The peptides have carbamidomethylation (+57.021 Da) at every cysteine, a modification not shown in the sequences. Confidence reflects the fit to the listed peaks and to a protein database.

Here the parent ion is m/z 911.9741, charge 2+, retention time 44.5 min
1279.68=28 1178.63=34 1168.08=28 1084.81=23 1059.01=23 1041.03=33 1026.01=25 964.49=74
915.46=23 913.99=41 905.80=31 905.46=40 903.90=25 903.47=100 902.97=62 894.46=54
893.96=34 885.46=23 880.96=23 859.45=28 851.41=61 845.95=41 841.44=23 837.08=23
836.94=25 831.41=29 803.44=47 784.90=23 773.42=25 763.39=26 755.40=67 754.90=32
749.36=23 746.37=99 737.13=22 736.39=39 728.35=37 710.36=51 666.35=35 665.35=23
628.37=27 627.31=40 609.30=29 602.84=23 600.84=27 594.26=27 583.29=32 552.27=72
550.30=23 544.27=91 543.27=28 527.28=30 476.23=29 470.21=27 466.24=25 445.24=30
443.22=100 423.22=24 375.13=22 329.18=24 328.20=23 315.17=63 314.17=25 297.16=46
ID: NSLQTTTLLDAIEEFK (confidence 0.99)
Chemical formula: C80H131N19O29 | Precursor error: -1.3 ppm | Matched intensity: 49% | Backbone bonds with an ion: 11 of 15 | From protein: Sulfate adenylyltransferase subunit 2 (cysD, A0A1G5AV49) | Precursor neutral mass: 1821.934 Da | Residues the ladder does not order: N1-L3, E14-K16
Assignments: {"b3-18": 297.16, "int(AIE)": 314.17, "b3": 315.17, "int(SLQ)": 329.18, "y3": 423.22, "b4": 443.22, "b5": 544.27, "y4": 552.27, "b6-18": 627.31, "y5": 665.35, "b7-18": 728.35, "y6": 736.39, "b7": 746.37, "y13(2+)": 754.90, "b8-18": 841.44, "y15-18(2+)": 845.95, "y7": 851.41, "b8": 859.45, "parent-18(2+)": 902.97, "parent-17(2+)": 903.47, "y8": 964.49, "y10": 1178.63, "y11": 1279.68}

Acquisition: Taxon: Flavobacterium sp. F52. Sample details: strain: DSM2064 (UW101); material: whole cells; medium: minimal A medium with xyloglucan. Peptides were produced with trypsin as the protease. Measured on Orbitrap Fusion.